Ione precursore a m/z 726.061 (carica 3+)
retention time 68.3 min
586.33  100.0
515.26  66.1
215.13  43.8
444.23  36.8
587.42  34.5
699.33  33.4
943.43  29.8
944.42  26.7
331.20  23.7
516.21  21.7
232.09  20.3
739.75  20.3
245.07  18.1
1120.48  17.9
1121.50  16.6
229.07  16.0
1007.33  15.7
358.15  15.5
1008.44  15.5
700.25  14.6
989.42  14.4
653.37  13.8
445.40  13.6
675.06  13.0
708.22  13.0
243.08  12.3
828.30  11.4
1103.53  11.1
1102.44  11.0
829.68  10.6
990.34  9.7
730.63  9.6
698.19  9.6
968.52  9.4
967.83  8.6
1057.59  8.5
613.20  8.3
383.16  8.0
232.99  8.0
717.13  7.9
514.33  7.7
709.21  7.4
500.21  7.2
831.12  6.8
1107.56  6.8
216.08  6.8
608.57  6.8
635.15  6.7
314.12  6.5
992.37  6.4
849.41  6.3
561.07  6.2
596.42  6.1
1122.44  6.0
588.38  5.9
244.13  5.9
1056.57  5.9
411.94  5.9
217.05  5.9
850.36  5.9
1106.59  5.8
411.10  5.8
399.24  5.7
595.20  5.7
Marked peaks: a_2 at 215.13 | y_2 at 232.09 | b_2 at 243.08 | y_3-NH3 at 314.12 | y_3 at 331.20 | y_4 at 444.23 | y_4+i at 445.40 | y_5 at 515.26 | y_6 at 586.33 | y_6+i at 587.42 | b_6-H2O at 635.15 | b_6 at 653.37 | b_13²⁺ at 675.06 | y_7 at 699.33 | y_7+i at 700.25 | b_14²⁺ at 739.75 | y_8 at 828.30 | b_8 at 849.41 | y_9 at 943.43 | y_19²⁺ at 967.83 | b_10-H2O at 989.42 | b_10-H2O+i at 990.34 | b_10 at 1007.33 | y_10 at 1056.57 | b_11 at 1120.48
Ranking: {"EISEGHPVTGILDELAAIVGR": "99%"}
PTMs: none
Molecular formula: C95H158N26O32
Calculated monoisotopic mass: 2175.1535 Da
Matched intensity: 61%
Backbone bonds with an ion: 13 of 20
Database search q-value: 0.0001
Protein: Probable spore germination lipoprotein YlaJ (ylaJ, O07634)
Neutral mass: 2175.161 Da
Order taken from the database: E1-I2, S3-H6, P7-V8, T9-G10, G20-R21

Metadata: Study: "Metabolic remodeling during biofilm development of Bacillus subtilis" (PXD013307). The sample under study is from Bacillus subtilis subsp. subtilis NCIB 3610 = ATCC 6051 = DSM 10. Sample details: strain: NCIB 3610; material: pellicle biofilm cells; time: 32 h. Digest: trypsin. Note that fragmentation was by HCD. The fragment scans are low resolution (about ±0.5 m/z).